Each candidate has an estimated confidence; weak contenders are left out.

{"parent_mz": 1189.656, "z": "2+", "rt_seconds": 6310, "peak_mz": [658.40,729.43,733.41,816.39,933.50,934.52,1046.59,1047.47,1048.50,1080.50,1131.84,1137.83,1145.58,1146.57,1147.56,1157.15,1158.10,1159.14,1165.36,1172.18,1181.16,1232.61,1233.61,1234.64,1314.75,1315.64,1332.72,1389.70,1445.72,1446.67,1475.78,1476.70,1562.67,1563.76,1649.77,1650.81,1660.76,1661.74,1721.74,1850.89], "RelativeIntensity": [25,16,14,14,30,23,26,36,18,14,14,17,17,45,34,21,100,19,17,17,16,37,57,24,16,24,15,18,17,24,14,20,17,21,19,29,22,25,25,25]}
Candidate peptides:
1. (tmt)-SLVEASSSGVSVLSLC(nem)EK(tmt) [0.99]
PTMs: a TMT 6/10/11-plex tag on the N-terminus, N-ethylmaleimide on C16 and a TMT 6/10/11-plex tag on K18
Formula: C97[13C]8H178N22[15N]2O35S
Theoretical neutral mass: 2377.2816 Da
Intensity explained: 52%
Backbone bonds with an ion: 10 of 17
Protein match: Proliferation-associated protein 2G4 (Pa2g4, P50580)
Residues: 34-51
Taxon: Mus musculus
Precursor neutral mass: 2377.297 Da
Order not fixed by the main ion series: S1-E4, S8-G9, S14-L15, C16-K18
Peaks accounted for: y3 = 733.41; y5 = 933.50; y6 = 1046.59; y7 = 1145.58; y8 = 1232.61; y11 = 1475.78; y12 = 1562.67; y13 = 1649.77; b4 = 658.40; b5 = 729.43; b6 = 816.39; b9 = 1047.47; b10 = 1146.57; b11 = 1233.61; b12 = 1332.72; b13 = 1445.72; b12-H2O or y9-NH3 = 1314.75; y5 iso1 = 934.52; b9 iso1 = 1048.50; b10 iso1 = 1147.56; b11 iso1 = 1234.64

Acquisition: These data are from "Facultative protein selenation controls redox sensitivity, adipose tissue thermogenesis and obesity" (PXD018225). The origin of the sample is Mus musculus. For digestion, trypsin was used. The peptide ions were fragmented by CID; the mass spectrometer was LTQ Orbitrap Velos. MS2 resolution: low (0.5 m/z tolerance).